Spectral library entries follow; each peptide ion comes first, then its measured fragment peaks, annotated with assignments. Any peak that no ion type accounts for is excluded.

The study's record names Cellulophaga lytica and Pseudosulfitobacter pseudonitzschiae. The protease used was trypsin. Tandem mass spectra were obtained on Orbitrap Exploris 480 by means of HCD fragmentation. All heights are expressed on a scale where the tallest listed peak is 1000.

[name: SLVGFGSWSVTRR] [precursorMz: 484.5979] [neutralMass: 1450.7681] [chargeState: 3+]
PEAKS
"112.088","11" "immonium R-NH3"; "120.081","44" "immonium F"; "159.093","12" "immonium W"; "173.128","521" "a2"; "175.119","51" "y1"; "177.102","29" "internal-GF-CO"; "201.123","201" "b2"; "205.098","15" "internal-GF";
"300.192","17" "b3"; "402.728","16" "y6++"; "446.243","23" "y7++"; "474.754","97" "y8++"; "514.307","11" "y4-NH3"; "539.778","11" "y9-NH3++"; "548.289","127" "y9++"; "567.795","18" "y10-H2O++";
"568.289","29" "y10-NH3++"; "576.799","845" "y10++"; "601.342","44" "y5-NH3"; "617.329","27" "y11-H2O++"; "617.825","42" "y11-NH3++"; "618.366","16" "y5"; "626.334","1000" "y11++"; "682.875","13" "y12++";
"787.425","26" "y6-NH3"; "874.453","19" "y7-NH3"; "931.477","32" "y8-NH3"; "1135.564","15" "y10-NH3"
$$$$
Estimated confidence: confident